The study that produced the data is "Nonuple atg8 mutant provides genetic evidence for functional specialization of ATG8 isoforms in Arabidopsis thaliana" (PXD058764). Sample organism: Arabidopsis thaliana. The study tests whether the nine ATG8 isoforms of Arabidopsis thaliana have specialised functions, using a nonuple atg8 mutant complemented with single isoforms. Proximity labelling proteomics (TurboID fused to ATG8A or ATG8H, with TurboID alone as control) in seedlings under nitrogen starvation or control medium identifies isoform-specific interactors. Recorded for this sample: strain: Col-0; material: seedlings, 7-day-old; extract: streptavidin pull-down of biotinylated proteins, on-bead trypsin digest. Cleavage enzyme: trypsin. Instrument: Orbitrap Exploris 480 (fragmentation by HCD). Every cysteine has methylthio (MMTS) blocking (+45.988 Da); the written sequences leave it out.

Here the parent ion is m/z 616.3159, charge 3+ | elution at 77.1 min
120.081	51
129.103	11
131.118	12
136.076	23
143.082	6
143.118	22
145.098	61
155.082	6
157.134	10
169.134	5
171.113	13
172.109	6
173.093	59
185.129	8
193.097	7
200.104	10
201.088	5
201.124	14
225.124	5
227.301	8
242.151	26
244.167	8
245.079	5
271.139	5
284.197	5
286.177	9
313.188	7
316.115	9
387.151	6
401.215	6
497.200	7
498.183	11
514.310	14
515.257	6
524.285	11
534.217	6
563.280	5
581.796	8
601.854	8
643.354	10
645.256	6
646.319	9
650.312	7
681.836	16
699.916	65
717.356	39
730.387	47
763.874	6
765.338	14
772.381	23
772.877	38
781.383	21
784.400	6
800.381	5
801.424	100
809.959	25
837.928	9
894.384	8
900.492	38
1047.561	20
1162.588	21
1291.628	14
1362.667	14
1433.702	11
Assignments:
m/z 244.167: y2+ +PK
m/z 514.310: y4+ +NR
m/z 643.354: y5+ +E
m/z 730.387: y6+ +S
m/z 801.424: y7+ +A
m/z 401.215: y7++
m/z 900.492: y8+ +V
m/z 1047.561: y9+ +F
m/z 524.285: y9++
m/z 1162.588: y10+ +D
m/z 581.796: y10++
m/z 1291.628: y11+ +E
m/z 646.319: y11++
m/z 1362.667: y12+ +A
m/z 681.836: y12++
m/z 1433.702: y13+ +A
m/z 717.356: y13++
m/z 781.383: y14++ +Q
m/z 837.928: y15++ +I
m/z 173.093: b2+ +TA
m/z 286.177: b3+ +I
m/z 800.381: b8+
m/z 129.103: y1-H2O+
m/z 784.400: y7-NH3+
m/z 772.381: y14-H2O++
m/z 772.877: y14-NH3++
m/z 155.082: b2-H2O+
m/z 145.098: a2+
m/z 143.082: internal-AA
m/z 143.118: internal-VA-CO
m/z 157.134: internal-AI-CO
m/z 171.113: internal-VA
m/z 172.109: internal-QA-CO
m/z 185.129: internal-AI
m/z 200.104: internal-QA
m/z 201.088: internal-AE
m/z 242.151: internal-IQ
m/z 245.079: internal-ED
m/z 271.139: internal-QAA
m/z 313.188: internal-AIQ
m/z 316.115: internal-AED
m/z 387.151: internal-AAED
m/z 120.081: F immonium
Putative peptide: TAIQAAEDFVASENRPK - 99%
Precursor mass error: +2.0 ppm; Matched intensity: 77%; Bonds covered: 13 of 16; Order not fixed by the main ion series: T1-A2, N14-R15, P16-K17